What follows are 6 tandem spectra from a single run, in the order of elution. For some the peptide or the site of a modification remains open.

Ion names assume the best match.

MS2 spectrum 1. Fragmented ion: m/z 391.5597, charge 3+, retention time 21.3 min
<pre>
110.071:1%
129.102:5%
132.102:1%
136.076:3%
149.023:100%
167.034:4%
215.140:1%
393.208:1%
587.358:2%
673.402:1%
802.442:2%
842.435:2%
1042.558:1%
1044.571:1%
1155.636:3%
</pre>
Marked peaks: none
Leading candidate: unknown

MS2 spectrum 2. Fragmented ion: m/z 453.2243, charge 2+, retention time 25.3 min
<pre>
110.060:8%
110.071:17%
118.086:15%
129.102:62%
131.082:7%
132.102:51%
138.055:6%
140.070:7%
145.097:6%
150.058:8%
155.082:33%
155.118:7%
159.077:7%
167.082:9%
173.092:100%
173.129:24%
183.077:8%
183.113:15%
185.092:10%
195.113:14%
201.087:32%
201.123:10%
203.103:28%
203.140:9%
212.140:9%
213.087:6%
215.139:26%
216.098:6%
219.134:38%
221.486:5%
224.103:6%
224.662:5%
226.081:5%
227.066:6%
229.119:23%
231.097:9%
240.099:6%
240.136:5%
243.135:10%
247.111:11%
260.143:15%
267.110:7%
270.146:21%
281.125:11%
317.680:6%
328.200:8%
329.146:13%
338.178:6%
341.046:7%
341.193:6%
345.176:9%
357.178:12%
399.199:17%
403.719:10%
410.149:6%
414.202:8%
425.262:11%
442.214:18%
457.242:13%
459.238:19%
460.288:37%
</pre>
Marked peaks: none
Leading candidate: no reliable match

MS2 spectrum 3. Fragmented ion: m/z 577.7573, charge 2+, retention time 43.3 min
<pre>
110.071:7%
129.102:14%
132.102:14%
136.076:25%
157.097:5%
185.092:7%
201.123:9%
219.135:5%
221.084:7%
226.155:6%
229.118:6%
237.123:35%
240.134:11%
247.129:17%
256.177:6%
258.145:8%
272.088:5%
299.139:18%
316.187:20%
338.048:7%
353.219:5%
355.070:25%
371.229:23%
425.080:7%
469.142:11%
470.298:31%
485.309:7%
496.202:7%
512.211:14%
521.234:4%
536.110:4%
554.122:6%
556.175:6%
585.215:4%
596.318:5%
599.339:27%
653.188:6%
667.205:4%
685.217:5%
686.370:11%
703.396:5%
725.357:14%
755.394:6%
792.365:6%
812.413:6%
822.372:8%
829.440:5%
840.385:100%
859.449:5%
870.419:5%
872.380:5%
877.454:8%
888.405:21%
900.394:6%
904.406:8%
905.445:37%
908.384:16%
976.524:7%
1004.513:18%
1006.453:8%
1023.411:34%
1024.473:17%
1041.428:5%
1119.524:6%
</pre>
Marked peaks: none
Leading candidate: unknown
Part of the spectrum fits: RVPNEEDPSL, charge 2, m/z 578.29; its peaks: y1 132.102, y2 219.135, b2 256.177, y3 316.187, b5 596.318, b6 725.357, b7 840.385, y8 900.394, b9 1024.473

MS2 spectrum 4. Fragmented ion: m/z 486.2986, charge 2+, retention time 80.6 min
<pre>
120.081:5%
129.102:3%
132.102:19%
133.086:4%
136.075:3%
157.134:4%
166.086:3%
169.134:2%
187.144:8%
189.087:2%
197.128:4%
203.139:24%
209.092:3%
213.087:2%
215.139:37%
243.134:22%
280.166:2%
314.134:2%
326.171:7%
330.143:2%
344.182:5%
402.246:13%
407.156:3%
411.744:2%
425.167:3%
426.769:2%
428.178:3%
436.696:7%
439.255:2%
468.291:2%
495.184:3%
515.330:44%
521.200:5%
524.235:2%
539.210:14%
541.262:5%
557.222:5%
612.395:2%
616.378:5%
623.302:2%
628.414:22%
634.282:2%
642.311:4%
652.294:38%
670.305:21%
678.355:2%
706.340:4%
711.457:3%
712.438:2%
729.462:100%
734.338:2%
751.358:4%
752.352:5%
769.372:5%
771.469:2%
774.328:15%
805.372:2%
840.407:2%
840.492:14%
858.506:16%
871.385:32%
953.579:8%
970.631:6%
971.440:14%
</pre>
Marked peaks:
132.102 → y1
402.246 → y3
515.330 → y4
628.414 → y5
729.462 → y6
858.506 → y7
243.134 → b2
344.182 → b3
840.492 → b7
711.457 → y6-18
712.438 → y6-17
326.171 → b3-18
439.255 → b4-18
411.744 → b7-18^2
215.139 → a2
Leading candidate: LETIINRL
Chance of being right: 0.75
Alternative assignments: LETLLRNI (prob. 0.20)
The fragments do not clearly separate these candidates.

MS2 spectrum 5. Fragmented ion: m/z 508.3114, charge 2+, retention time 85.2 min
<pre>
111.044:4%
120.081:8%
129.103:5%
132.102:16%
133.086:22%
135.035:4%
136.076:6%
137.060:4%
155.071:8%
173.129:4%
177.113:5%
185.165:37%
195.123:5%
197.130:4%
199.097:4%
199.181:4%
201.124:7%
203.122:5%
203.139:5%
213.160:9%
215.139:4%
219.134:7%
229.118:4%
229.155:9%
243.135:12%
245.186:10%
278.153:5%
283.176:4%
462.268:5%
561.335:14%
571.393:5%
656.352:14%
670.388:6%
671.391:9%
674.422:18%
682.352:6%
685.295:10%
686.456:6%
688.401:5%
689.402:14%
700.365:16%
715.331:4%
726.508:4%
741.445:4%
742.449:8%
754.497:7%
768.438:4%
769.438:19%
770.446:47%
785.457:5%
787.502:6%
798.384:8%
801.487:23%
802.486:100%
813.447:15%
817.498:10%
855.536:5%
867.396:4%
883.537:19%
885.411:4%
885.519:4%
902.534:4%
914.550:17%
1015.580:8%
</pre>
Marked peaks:
132.102 → y1
219.134 → y2
462.268 → y4
561.335 → y5
674.422 → y6
787.502 → y7
902.534 → y8
229.118 → b2
201.124 → a2
Leading candidate: LDILVSRSL
Chance of being right: 0.90

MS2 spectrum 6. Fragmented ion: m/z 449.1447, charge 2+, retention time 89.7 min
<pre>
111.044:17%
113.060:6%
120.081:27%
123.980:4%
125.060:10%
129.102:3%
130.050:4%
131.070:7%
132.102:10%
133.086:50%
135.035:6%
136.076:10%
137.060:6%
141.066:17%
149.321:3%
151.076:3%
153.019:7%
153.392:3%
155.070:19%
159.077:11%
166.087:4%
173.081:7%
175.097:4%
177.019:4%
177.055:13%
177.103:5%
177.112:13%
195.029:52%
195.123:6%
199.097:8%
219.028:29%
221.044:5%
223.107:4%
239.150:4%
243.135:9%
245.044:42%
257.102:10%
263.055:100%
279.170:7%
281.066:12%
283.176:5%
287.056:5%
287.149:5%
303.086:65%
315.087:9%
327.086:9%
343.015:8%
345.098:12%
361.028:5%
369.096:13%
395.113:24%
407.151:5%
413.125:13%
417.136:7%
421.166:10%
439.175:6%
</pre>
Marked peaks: none
Leading candidate: unidentified

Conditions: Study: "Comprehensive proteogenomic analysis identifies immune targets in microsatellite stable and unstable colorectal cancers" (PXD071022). Sample organism: Homo sapiens. Experimental condition: material: primary tumor tissue (large intestine); clinical group: colorectal adenocarcinoma; extract: HLA class I peptides (W6/32 immunoprecipitation). No protease was used to prepare these peptides. Recorded on Orbitrap Ascend.